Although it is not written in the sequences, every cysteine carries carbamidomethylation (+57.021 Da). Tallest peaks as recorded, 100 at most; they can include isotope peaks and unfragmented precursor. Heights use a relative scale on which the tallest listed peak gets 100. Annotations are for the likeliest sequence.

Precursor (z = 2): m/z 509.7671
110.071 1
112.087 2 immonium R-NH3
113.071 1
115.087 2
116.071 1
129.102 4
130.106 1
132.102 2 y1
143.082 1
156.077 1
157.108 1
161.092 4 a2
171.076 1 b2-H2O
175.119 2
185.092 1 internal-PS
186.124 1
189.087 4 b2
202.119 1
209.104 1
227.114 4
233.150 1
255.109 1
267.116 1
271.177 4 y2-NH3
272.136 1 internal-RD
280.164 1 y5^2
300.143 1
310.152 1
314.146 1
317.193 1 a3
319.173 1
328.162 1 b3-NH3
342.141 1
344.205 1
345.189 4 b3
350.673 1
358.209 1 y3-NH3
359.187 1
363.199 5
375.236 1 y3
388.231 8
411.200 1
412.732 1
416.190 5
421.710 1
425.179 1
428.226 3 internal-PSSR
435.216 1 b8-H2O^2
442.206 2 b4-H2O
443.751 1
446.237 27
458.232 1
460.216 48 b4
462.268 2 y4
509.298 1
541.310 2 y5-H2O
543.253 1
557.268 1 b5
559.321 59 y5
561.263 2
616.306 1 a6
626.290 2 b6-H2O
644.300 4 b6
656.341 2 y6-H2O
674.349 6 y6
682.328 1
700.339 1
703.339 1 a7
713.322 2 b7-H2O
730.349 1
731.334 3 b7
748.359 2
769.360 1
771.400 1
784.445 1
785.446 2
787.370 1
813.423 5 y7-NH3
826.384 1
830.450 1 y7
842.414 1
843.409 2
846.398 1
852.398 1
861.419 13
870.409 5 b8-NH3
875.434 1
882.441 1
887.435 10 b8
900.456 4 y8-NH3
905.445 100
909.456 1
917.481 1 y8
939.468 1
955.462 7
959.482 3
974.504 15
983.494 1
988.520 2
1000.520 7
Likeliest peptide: TSRDPSSRL
Estimated probability: 0.99
Calculated mass: 1017.5203 Da; Intensity explained: 43%; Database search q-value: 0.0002; Protein match: Brix domain-containing protein ZK795.3 (ZK795.3, O62518); Specificity: one end was not made by the enzyme

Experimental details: Sample origin: Caenorhabditis elegans. Experimental condition: strain: syp-4::ha(ie29); gfp::cosa-1(meIs8); genotype: HA-tagged SYP-4, GFP-tagged COSA-1; material: meiotic nuclei from germline; time: young adult (48 hours after L1); medium: peptone-enriched nematode growth medium with E. coli OP50; treatment: bait: anti-HA antibody (SYP-4::HA); extract: anti-HA immunoprecipitation, in-gel digestion. Digest: chymotrypsin.